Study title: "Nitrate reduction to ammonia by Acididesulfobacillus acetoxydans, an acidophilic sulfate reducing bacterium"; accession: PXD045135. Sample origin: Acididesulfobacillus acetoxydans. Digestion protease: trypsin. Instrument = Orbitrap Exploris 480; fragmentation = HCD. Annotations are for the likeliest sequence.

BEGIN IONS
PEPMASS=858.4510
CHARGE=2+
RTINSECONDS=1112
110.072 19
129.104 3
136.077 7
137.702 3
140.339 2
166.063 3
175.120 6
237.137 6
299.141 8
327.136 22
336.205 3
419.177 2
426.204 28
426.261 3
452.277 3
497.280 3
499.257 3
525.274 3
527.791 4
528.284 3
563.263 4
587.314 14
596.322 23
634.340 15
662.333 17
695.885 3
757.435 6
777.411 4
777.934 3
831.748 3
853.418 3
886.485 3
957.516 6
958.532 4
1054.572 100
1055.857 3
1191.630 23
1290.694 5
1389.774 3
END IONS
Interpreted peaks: 175.120 [y1 +R]; 757.435 [y7]; 886.485 [y8 +E]; 957.516 [y9 +A]; 1054.572 [y10 +P]; 527.791 [y10^2]; 1191.630 [y11 +H]; 596.322 [y11^2]; 1290.694 [y12 +V]; 1389.774 [y13 +V]; 327.136 [b2 +YY]; 426.204 [b3 +V]; 525.274 [b4 +V]; 662.333 [b5 +H]; 587.314 [y11-H2O^2]; 299.141 [a2]; 497.280 [a4]; 634.340 [a5]; 237.137 [internal VH]; 336.205 [internal VVH]; 110.072 [imm. H]; 136.077 [imm. Y]
Potential peptides: {"YYVVHPAEAQQALAR": "very high"}
Modified residues: none | Calculated monoisotopic mass: 1714.8791 Da | Source protein: RNA methyltransferase domain protein (DEACI_0882, A0A8S0W9M3) | Protein positions: 40-54 | Taxon: Acididesulfobacillus acetoxydans | Neutral mass: 1714.887 Da | Order not shown by the fragments: A9-A14